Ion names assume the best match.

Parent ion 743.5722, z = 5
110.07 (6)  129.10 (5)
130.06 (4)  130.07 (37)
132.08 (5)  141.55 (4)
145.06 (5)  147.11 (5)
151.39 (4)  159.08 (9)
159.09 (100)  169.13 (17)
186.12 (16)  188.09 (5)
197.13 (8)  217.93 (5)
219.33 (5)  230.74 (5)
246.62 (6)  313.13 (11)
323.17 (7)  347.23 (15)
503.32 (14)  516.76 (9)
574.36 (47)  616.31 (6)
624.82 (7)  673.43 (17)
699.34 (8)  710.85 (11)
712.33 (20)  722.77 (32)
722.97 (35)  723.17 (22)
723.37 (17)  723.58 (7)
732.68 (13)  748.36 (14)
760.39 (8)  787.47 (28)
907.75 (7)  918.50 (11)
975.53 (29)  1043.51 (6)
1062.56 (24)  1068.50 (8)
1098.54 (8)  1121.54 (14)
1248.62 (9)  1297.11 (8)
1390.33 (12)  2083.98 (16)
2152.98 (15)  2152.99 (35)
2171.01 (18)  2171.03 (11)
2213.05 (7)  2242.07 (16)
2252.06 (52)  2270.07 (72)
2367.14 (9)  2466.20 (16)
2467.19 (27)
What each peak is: 147.11 -> y1 +K; 347.23 -> y3 +SL; 503.32 -> y5 +GV; 574.36 -> y6 +A; 673.43 -> y7 +V; 787.47 -> y8 +N; 918.50 -> y9 +M; 975.53 -> y10 +G; 1062.56 -> y11 +S; 1248.62 -> y12 +W; 624.82 -> y12(2+); 2213.05 -> y22; 516.76 -> b9(2+); 2083.98 -> b19; 2171.01 -> b20 +S; 2270.07 -> b21 +V; 2367.14 -> b22 +P; 2466.20 -> b23 +V; 129.10 -> y1-H2O; 616.31 -> y12-NH3(2+); 1098.54 -> y22-NH3(2+); 2152.99 -> b20-H2O; 2252.06 -> b21-H2O; 2242.07 -> a21; 145.06 -> int. SG; 169.13 -> int. VP-CO; 197.13 -> int. VP; 110.07 -> Imm-H; 159.09 -> Imm-W; 2467.19 -> b23 M+1
Assignment: [+57.0215]-LGVHALSC[+57.0215]HGWILGEHGDSSVPVWSGMNVAGVSLK
Certainty: 15%
Close rivals: LGVHALSC[+57.0215]H[+57.0215]GWILGEHGDSSVPVWSGMNVAGVSLK (10%); LGVH[+57.0215]ALSC[+57.0215]HGWILGEHGDSSVPVWSGMNVAGVSLK (10%)
Neutral mass: 3712.825 Da

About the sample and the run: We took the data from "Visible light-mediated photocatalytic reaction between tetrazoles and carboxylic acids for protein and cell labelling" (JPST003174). The sample: material: aldolase protein. Enzyme used for proteolysis: trypsin. Fragmentation technique: HCD.